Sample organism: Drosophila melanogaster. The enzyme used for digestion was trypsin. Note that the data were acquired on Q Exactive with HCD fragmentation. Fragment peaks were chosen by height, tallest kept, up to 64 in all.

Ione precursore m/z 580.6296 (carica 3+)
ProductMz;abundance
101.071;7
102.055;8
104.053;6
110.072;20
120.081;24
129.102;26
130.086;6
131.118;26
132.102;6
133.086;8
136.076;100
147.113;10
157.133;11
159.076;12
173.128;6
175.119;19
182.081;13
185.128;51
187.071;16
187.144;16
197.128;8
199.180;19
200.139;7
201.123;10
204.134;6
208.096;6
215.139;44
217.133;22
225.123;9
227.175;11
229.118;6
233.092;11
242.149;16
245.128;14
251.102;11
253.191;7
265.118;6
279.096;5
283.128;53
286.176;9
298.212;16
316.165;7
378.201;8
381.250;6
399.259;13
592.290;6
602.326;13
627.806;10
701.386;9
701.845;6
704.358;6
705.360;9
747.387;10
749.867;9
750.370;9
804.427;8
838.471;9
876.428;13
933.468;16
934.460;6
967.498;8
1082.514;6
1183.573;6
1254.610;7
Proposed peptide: LQPFATDEHVNEALR (confidence 0.99)
Modified residues: none
Molecular formula: C76H118N22O25
Bonds covered: 8 of 14
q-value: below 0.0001
Protein match: DNA replication licensing factor Mcm5 (Mcm5, Q9VGW6)
Protein positions: 627-641
Measured neutral mass: 1738.867 Da
Labelled peaks: 101.071 [immonium Q], 102.055 [immonium E], 110.072 [immonium H], 120.081 [immonium F], 175.119 [y1], 225.123 [b2-NH3], 242.149 [b2], 592.290 [y10^2+], 602.326 [y5], 627.806 [y11^2+], 701.386 [y6], 749.867 [y13^2+], 750.370 [y13^2+ isotope], 967.498 [y8], 1082.514 [y9], 1183.573 [y10], 1254.610 [y11]